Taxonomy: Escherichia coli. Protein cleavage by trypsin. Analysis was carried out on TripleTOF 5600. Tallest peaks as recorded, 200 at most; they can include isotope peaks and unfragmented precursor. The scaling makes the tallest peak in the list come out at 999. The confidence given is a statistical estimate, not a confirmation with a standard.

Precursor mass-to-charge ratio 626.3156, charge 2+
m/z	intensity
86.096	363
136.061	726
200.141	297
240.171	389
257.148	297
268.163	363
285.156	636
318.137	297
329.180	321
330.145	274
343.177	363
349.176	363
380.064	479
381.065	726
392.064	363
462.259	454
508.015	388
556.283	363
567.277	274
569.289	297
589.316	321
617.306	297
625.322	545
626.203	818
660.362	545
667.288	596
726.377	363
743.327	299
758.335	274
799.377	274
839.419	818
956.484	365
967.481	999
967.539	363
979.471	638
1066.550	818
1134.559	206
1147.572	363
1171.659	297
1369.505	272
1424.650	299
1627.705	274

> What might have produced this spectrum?
NAVQDVYLDSK
Est. probability: 0.99

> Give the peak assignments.
349.176: y3, 462.259: y4, 839.419: y7, 967.481: y8, 1066.550: y9, 569.289: y10++, 285.156: b3, 617.306: p-H2O++, 86.096: imm L/I

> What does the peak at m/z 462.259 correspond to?
The m/z 462.259 peak is y4, meaning the last 4 residues (LDSK), charge 1+.

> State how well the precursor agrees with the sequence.
Since the calculated m/z is 626.3144, the error works out to +1.9 ppm.

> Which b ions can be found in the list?
b3.

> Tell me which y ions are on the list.
y3, y4, y7, y8, y9 and y10.